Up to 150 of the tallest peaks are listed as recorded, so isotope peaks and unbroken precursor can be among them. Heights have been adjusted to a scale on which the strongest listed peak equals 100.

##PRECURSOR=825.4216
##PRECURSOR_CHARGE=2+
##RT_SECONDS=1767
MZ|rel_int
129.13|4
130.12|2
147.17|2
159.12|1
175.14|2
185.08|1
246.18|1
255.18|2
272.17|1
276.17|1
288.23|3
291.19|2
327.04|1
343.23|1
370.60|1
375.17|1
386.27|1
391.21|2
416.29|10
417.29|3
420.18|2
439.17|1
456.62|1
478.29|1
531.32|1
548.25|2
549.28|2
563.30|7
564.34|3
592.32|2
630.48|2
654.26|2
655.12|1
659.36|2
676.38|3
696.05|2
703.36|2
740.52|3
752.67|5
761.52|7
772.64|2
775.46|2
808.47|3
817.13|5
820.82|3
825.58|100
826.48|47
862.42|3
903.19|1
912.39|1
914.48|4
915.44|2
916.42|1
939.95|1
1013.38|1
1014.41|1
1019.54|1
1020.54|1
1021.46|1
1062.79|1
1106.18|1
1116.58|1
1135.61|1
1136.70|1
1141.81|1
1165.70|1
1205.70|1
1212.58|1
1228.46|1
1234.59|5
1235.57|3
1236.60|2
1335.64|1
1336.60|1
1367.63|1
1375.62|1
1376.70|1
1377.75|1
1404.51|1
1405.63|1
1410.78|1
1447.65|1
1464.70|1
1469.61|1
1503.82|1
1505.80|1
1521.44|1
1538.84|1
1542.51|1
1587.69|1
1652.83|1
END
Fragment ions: 147.17 -> y1+ | 416.29 -> y3+ | 630.48 -> y5+ | 1116.58 -> y9+ | 761.52 -> y12++ | 276.17 -> b2+ | 1020.54 -> b8+ | 1135.61 -> b9+ | 1234.59 -> b10+ | 129.13 -> y1-H2O+ | 1228.46 -> y10-NH3+ | 775.46 -> b6-NH3+ | 417.29 -> y3+ isotope | 1021.46 -> b8+ isotope | 1235.57 -> b10+ isotope
Leading candidate: KFEEEELDDVLRK
P(correct): 0.80

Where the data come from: Sample source (organism): Mus musculus. The sample: strain: TX1072 female embryonic stem cell line or derived clone; material: embryonic stem cell nuclear extract; extract: anti-FLAG immunoprecipitation, on-bead digest. Proteins were digested with trypsin. Mass spectrometer: Orbitrap Fusion. Fragmentation method: HCD. MS2 resolution: low (0.5 m/z tolerance).